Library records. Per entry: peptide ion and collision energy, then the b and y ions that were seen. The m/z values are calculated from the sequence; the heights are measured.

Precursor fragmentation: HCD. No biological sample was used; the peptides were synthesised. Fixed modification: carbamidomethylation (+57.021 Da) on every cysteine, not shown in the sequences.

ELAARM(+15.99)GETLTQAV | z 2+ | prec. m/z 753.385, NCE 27
118.086 12 y1
189.123 21 y2
243.134 16 b2
314.171 7 b3
317.182 28 y3
385.208 3 b4
418.230 24 y4
437.708 1 b8++
488.232 22 b9++
541.309 10 b5
544.774 24 b10++
595.298 41 b11++
596.803 1 y11++
632.361 2 y6
659.327 49 b12++
688.345 5 b6
694.846 100 b13++
745.366 4 b7
818.425 1 y8
874.409 24 b8
965.461 1 y9
975.456 26 b9
1088.541 62 b10
1121.562 4 y10
1189.588 45 b11
1192.599 5 y11
1263.636 5 y12
1317.647 12 b12
1388.684 2 b13

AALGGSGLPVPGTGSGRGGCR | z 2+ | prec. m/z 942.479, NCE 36
143.081 9 b2
175.119 51 y1
313.187 23 b4
370.208 12 b5
449.193 45 y4
514.262 52 b7
531.249 92 y11++
627.346 33 b8
629.309 100 y13++
685.852 18 y14++
714.362 16 y15++
724.399 11 b9
757.878 9 y16++
786.389 19 y17++
814.900 28 y18++
871.442 36 y19++
906.960 17 y20++
1061.490 54 y11
1257.612 61 y13
1709.839 12 b20

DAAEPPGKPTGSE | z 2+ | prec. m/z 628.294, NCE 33
148.060 4 y1
187.071 44 b2
235.092 2 y2
258.108 43 b3
292.114 1 y3
386.695 15 y8++
387.151 8 b4
393.162 1 y4
435.222 66 y9++
484.204 1 b5
490.214 15 y5
618.309 2 y6
675.331 6 y7
772.384 28 y8
869.436 100 y9
998.479 1 y10
1069.516 1 y11

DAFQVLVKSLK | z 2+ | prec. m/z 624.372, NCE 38
147.113 41 y1
187.071 50 b2
260.197 19 y2
334.140 42 b3
344.242 3 y6++
347.229 68 y3
457.805 3 y8++
462.198 30 b4
475.324 77 y4
531.340 4 y9++
561.267 20 b5
574.392 53 y5
674.351 6 b6
687.476 99 y6
786.545 100 y7
914.603 33 y8
988.546 4 b9
1061.672 9 y9